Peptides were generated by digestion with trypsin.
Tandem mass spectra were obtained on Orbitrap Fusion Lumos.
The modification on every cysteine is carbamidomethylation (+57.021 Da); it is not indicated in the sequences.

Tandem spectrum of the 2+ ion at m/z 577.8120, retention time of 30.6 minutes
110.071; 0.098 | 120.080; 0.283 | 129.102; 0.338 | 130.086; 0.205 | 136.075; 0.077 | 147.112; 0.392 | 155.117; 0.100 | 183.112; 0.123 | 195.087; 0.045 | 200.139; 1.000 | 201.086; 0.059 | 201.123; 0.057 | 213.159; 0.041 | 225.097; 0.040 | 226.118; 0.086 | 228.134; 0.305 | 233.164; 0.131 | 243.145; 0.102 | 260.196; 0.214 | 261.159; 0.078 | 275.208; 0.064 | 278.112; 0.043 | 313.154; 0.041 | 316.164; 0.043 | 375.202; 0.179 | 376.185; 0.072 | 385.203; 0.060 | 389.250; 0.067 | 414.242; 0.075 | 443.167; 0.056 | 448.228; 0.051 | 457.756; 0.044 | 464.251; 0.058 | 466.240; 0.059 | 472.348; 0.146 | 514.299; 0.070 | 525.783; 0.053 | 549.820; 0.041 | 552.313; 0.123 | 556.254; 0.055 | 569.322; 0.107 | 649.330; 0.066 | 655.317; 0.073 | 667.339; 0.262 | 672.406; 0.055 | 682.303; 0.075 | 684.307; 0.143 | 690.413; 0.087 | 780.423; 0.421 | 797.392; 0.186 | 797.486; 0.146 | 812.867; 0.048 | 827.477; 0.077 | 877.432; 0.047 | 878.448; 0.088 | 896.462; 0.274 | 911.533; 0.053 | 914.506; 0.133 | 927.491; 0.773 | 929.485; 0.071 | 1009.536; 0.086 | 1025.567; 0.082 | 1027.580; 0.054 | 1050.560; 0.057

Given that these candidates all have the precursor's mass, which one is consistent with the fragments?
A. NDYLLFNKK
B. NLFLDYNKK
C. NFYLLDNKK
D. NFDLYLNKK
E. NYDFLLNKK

NLFLDYNKK, option B.

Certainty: high, 99%
Peak assignments: 120.080 imm. F | 129.102 y1-H2O+ | 130.086 y1-NH3+ | 136.075 imm. Y | 147.112 y1+ | 200.139 a2+ | 228.134 b2+ | 233.164 LF-CO internal | 243.145 NK internal | 261.159 LF internal | 275.208 y2+ | 278.112 YN internal | 375.202 b3+ | 376.185 FLD internal | 389.250 y3+ | 464.251 y7++ | 552.313 y4+ | 649.330 y5-H2O+ | 667.339 y5+ | 780.423 y6+ | 927.491 y7+